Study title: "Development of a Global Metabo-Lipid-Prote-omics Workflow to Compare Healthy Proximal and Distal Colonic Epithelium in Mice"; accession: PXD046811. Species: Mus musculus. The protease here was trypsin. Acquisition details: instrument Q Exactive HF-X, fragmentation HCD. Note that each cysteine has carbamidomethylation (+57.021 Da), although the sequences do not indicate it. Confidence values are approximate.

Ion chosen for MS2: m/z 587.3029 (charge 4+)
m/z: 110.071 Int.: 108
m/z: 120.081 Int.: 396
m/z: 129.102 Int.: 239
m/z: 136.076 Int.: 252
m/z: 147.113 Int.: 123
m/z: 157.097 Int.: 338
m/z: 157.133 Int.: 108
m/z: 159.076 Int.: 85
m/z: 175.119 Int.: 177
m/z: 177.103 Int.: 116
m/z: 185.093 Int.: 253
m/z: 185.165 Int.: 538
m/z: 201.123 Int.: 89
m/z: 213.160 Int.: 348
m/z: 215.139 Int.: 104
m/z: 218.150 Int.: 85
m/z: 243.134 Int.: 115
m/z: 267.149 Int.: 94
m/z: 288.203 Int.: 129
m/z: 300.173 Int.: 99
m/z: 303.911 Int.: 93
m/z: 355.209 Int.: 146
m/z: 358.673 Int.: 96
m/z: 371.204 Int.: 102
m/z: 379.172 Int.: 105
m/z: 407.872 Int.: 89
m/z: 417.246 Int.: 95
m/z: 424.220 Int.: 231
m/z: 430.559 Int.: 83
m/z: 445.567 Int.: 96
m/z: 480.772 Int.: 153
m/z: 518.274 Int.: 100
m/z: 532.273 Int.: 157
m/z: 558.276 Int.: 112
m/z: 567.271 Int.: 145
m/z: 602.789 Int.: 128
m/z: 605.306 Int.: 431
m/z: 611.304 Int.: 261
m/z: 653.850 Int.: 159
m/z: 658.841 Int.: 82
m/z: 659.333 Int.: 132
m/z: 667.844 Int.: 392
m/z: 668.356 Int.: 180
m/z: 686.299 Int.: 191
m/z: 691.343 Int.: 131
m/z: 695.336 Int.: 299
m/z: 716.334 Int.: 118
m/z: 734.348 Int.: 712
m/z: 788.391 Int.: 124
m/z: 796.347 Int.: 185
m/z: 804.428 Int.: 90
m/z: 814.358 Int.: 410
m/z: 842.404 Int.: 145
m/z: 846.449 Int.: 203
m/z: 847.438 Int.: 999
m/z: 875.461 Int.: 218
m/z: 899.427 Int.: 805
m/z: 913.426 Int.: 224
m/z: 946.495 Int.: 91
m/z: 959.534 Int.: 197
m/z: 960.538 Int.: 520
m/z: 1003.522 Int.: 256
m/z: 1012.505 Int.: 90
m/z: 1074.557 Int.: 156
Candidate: RVHEEDKAGAQLIGFYDEIR, good
Formula: C103H160N30O33; Monoisotopic mass: 2345.1764 Da; Precursor mass error: +2.6 ppm; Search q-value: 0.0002; Protein match: Inter-alpha-trypsin inhibitor heavy chain H5 (Itih5, Q8BJD1); Residues: 460-479; Taxon: Mus musculus; Measured neutral mass: 2345.182 Da; Residues the ladder does not order: R1-Q11
Assignments:
m/z: 110.071 Int.: 108 <H immonium>
m/z: 120.081 Int.: 396 <b2-NH3²⁺>
m/z: 129.102 Int.: 239 <?>
m/z: 136.076 Int.: 252 <Y immonium>
m/z: 147.113 Int.: 123 <?>
m/z: 157.097 Int.: 338 <?>
m/z: 157.133 Int.: 108 <?>
m/z: 159.076 Int.: 85 <?>
m/z: 175.119 Int.: 177 <y1>
m/z: 177.103 Int.: 116 <?>
m/z: 185.093 Int.: 253 <?>
m/z: 185.165 Int.: 538 <?>
m/z: 201.123 Int.: 89 <?>
m/z: 213.160 Int.: 348 <?>
m/z: 215.139 Int.: 104 <?>
m/z: 218.150 Int.: 85 <?>
m/z: 243.134 Int.: 115 <?>
m/z: 267.149 Int.: 94 <?>
m/z: 288.203 Int.: 129 <y2>
m/z: 300.173 Int.: 99 <?>
m/z: 303.911 Int.: 93 <?>
m/z: 355.209 Int.: 146 <?>
m/z: 358.673 Int.: 96 <?>
m/z: 371.204 Int.: 102 <?>
m/z: 379.172 Int.: 105 <?>
m/z: 407.872 Int.: 89 <b11³⁺>
m/z: 417.246 Int.: 95 <y3>
m/z: 424.220 Int.: 231 <?>
m/z: 430.559 Int.: 83 <?>
m/z: 445.567 Int.: 96 <b12³⁺>
m/z: 480.772 Int.: 153 <?>
m/z: 518.274 Int.: 100 <?>
m/z: 532.273 Int.: 157 <y4>
m/z: 558.276 Int.: 112 <?>
m/z: 567.271 Int.: 145 <?>
m/z: 602.789 Int.: 128 <b11-NH3²⁺>
m/z: 605.306 Int.: 431 <?>
m/z: 611.304 Int.: 261 <b11²⁺>
m/z: 653.850 Int.: 159 <y11-H2O²⁺>
m/z: 658.841 Int.: 82 <b12-H2O²⁺>
m/z: 659.333 Int.: 132 <b12-NH3²⁺>
m/z: 667.844 Int.: 392 <b12²⁺>
m/z: 668.356 Int.: 180 <?>
m/z: 686.299 Int.: 191 <?>
m/z: 691.343 Int.: 131 <?>
m/z: 695.336 Int.: 299 <y5>
m/z: 716.334 Int.: 118 <?>
m/z: 734.348 Int.: 712 <?>
m/z: 788.391 Int.: 124 <?>
m/z: 796.347 Int.: 185 <?>
m/z: 804.428 Int.: 90 <?>
m/z: 814.358 Int.: 410 <?>
m/z: 842.404 Int.: 145 <y6>
m/z: 846.449 Int.: 203 <?>
m/z: 847.438 Int.: 999 <?>
m/z: 875.461 Int.: 218 <?>
m/z: 899.427 Int.: 805 <y7>
m/z: 913.426 Int.: 224 <?>
m/z: 946.495 Int.: 91 <?>
m/z: 959.534 Int.: 197 <?>
m/z: 960.538 Int.: 520 <?>
m/z: 1003.522 Int.: 256 <?>
m/z: 1012.505 Int.: 90 <y8>
m/z: 1074.557 Int.: 156 <?>
Probable second peptide in the scan: SPSAEDVAGVLESYHAK, 3+, precursor 587.29. Ions: 147.113: y1; 185.093: b2; 218.150: y2; 355.209: y3; 518.274: y4; 605.306: y5; 686.299: b7; 734.348: y6; 814.358: b9; 913.426: b10; 946.495: y8; 1003.522: y9; 1074.557: y10